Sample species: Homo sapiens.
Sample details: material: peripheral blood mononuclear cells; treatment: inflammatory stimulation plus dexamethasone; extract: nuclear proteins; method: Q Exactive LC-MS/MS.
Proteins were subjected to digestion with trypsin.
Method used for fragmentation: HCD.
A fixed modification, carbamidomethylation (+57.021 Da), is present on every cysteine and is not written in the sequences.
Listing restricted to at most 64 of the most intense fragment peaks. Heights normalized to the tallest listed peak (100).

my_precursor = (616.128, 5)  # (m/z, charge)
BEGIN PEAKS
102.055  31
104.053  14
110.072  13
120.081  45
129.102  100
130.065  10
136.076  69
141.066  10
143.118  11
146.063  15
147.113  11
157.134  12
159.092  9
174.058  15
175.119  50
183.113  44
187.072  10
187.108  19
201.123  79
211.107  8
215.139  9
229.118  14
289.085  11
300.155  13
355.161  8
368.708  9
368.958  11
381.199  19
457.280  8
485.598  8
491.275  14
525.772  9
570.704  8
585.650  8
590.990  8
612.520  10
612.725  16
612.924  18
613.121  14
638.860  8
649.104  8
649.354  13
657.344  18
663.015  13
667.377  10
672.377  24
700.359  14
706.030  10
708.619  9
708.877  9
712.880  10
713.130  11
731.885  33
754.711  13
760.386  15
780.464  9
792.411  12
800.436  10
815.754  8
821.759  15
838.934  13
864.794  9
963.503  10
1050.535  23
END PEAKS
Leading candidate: EVSGIKALYESELADARRVLDETARER - probable, 90%
Chemical formula: C130H218N40O46 | Matched intensity: 40% | Cleavages seen: 10 of 26 | Protein: Lamin-B2 (LMNB2, Q03252) | Species: Homo sapiens | Residues whose order the peaks leave open: E1-V2, S3-K6, A7-L8, S11-E12, L13-D15, A16-D21, T23-E26
Peak assignments:
102.055 → a1
136.076 → immonium Y
175.119 → y1
201.123 → a2
211.107 → b2-H2O
229.118 → b2
300.155 → int(LAD)
355.161 → b4-H2O
381.199 → y6++
491.275 → y12+++
590.990 → y15+++
612.520 → precursor-H2O^5
612.725 → precursor-NH3^5
612.924 → precursor-NH3^5 13C
613.121 → precursor-NH3^5 13C2
663.015 → y17+++
667.377 → b7-H2O
706.030 → y18+++
760.386 → y19+++
780.464 → b8-H2O
815.754 → b22+++
821.759 → y21+++